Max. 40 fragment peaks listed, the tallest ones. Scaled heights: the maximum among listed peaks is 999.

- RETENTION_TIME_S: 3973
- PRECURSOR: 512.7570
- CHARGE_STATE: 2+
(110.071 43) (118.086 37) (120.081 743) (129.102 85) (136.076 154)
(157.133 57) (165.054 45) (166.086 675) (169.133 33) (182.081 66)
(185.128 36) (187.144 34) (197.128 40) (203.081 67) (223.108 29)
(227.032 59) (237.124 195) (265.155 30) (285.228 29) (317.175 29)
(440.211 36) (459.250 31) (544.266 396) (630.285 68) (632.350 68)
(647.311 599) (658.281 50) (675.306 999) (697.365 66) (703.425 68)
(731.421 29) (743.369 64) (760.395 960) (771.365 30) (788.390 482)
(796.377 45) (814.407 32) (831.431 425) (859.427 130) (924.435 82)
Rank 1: RQAMGMLAF
Chance of being right: 99%
Other candidates: none in contention
Theoretical neutral mass: 1023.4994 Da
Precursor mass error: +0.1 ppm
Backbone bonds with an ion: 4 of 8
Source protein: E3 ubiquitin-protein transferase MAEA (MAEA, Q7L5Y9)
Position in protein: 237-245
Protein's organism: Homo sapiens
Precursor neutral mass: 1023.499 Da
Fragment matches:
* 120.081 = immonium F
* 157.133 = int. LA-CO
* 166.086 = y1
* 185.128 = int. LA
* 237.124 = y2
* 544.266 = b5
* 647.311 = a6
* 658.281 = b6-NH3
* 675.306 = b6
* 760.395 = a7
* 771.365 = b7-NH3
* 788.390 = b7
* 831.431 = a8
* 859.427 = b8

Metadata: Taxonomy: Homo sapiens. Recorded for this sample: material: lung tumor tissue; clinical group: non-small cell lung carcinoma; extract: MHC class I immunoprecipitation (W6/32), eluted peptides. The samples were not digested with a protease. MS/MS acquired on orbitrap.